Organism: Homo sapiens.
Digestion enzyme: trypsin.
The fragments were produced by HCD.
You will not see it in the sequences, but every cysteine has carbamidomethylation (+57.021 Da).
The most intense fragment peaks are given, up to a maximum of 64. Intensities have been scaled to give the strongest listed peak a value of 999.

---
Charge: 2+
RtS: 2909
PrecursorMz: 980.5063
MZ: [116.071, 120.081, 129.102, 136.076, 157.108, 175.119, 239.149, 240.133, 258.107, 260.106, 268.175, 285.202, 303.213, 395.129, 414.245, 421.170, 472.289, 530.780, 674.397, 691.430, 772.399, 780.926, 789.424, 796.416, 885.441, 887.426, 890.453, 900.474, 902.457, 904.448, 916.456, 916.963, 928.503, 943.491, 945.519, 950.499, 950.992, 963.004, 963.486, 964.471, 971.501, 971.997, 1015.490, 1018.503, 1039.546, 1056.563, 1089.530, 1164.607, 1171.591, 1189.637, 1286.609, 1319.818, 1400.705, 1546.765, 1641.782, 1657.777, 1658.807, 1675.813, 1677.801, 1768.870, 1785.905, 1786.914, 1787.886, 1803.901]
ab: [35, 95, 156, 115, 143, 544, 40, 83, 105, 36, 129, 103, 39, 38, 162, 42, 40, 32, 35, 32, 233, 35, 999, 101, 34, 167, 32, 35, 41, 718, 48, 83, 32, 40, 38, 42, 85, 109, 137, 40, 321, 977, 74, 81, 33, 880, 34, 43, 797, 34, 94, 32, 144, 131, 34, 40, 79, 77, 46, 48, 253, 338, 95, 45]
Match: RKEFLDDLFSFMQKR
Est. probability: 0.99
Measured neutral mass: 1958.998 Da
Peak labels: 175.119 y1 | 303.213 y2 | 796.416 y6 | 943.491 y7 | 1056.563 y8 | 1171.591 y9 | 1286.609 y10 | 1546.765 y12 | 1675.813 y13 | 1803.901 y14 | 902.457 y14 2+ | 285.202 b2 | 414.245 b3 | 674.397 b5 | 789.424 b6 | 904.448 b7 | 1164.607 b9 | 1785.905 b14 | 157.108 y1-H2O | 1039.546 y8-NH3 | 1658.807 y13-NH3 | 268.175 b2-NH3 | 772.399 b6-NH3 | 887.426 b7-NH3 | 1768.870 b14-NH3 | 971.501 prec-H2O 2+ | 971.997 prec-NH3 2+ | 260.106 int MQ | 120.081 imm(F) | 1786.914 b14 iso1